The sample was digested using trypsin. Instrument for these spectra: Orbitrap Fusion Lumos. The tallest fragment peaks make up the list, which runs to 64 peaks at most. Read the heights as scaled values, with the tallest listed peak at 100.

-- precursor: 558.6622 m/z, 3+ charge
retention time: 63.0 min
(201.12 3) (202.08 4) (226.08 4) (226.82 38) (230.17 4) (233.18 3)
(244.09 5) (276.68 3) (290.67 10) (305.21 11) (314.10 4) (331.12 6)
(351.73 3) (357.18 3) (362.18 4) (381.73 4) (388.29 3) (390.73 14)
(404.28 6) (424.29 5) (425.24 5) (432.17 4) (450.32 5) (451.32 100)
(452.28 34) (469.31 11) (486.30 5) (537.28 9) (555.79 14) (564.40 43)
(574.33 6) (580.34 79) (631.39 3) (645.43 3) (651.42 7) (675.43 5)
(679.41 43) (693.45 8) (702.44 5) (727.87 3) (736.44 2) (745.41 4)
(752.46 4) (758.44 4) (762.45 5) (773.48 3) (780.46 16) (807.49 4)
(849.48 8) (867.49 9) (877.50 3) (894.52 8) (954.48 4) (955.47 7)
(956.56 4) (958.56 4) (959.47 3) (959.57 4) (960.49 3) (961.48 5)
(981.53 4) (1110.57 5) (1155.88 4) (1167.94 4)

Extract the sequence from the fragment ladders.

Neutral mass 1672.965 Da (precursor m/z 558.6622, 3+).

y series | from C-terminus | start H2O + H+ (19.018):
y1 451.32: +432.30 = K(+304.21)
y2 564.40: +113.08 = L/I
y3 693.45: +129.05 = E
y4 807.49: +114.04 = N
y5 894.52: +87.03 = S
From the last y ion to the intact peptide (MH+): 779.45 = an open gap

b series (read from the N-terminus; start 1.007, a proton):
b1 452.28: +451.27 = F with the terminal +304.21
b2 580.34: +128.06 = Q
b3 679.41: +99.07 = V
b4 780.46: +101.05 = T
b5 867.49: +87.03 = S
b6 981.53: +114.04 = N
b7 1110.57: +129.04 = E
Beyond the last b ion, up to the whole peptide (MH+, less water): 545.39 = a gap that may be K(+304.21) + L/I (this step gives no order)

[TMTpro]-FQVTSNEIK[TMTpro], calculated mass 1672.965 Da, is the peptide that was matched. Telling L from I takes more than these masses.

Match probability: 99%
Fragment ions: 201.12 is internal-VT; 202.08 is internal-SN; 226.08 is internal-NE-H2O; 244.09 is internal-NE; 305.21 is intact tag; 331.12 is internal-SNE; 357.18 is internal-NEI; 424.29 is a1; 432.17 is internal-TSNE; 451.32 is y1; 452.28 is b1; 564.40 is y2; 580.34 is b2; 651.42 is a3; 675.43 is y3-H2O; 679.41 is b3; 693.45 is y3; 752.46 is a4; 762.45 is b4-H2O; 780.46 is b4; 807.49 is y4; 849.48 is b5-H2O; 867.49 is b5; 877.50 is y5-NH3; 894.52 is y5; 981.53 is b6; 1110.57 is b7